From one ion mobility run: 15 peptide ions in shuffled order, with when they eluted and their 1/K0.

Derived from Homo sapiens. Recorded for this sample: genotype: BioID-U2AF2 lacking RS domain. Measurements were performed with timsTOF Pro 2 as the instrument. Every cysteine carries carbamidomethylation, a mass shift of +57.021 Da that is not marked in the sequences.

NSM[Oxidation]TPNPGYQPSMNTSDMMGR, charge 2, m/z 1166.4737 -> 1/K0 1.233, RT 58.7 min
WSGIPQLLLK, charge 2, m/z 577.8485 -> 1/K0 0.906, RT 84.2 min
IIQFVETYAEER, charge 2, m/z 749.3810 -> 1/K0 1.059, RT 69.0 min
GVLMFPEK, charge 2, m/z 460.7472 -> 1/K0 0.812, RT 60.8 min
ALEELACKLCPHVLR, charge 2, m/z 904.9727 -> 1/K0 1.138, RT 78.6 min
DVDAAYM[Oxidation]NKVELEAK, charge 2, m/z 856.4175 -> 1/K0 1.156, RT 50.3 min
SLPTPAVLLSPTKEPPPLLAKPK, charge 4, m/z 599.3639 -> 1/K0 0.930, RT 79.7 min
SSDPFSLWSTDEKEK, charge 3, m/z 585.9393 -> 1/K0 0.843, RT 66.3 min
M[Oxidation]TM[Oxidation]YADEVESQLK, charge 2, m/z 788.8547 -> 1/K0 1.059, RT 55.6 min
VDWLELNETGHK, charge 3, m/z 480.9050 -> 1/K0 0.799, RT 60.9 min
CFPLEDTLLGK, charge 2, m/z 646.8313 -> 1/K0 0.953, RT 81.3 min
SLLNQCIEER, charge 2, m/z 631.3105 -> 1/K0 0.978, RT 52.9 min
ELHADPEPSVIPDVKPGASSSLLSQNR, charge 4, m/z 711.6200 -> 1/K0 1.037, RT 68.2 min
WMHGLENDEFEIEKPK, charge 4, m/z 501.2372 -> 1/K0 0.812, RT 60.6 min
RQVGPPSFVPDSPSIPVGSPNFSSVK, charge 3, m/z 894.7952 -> 1/K0 1.003, RT 78.7 min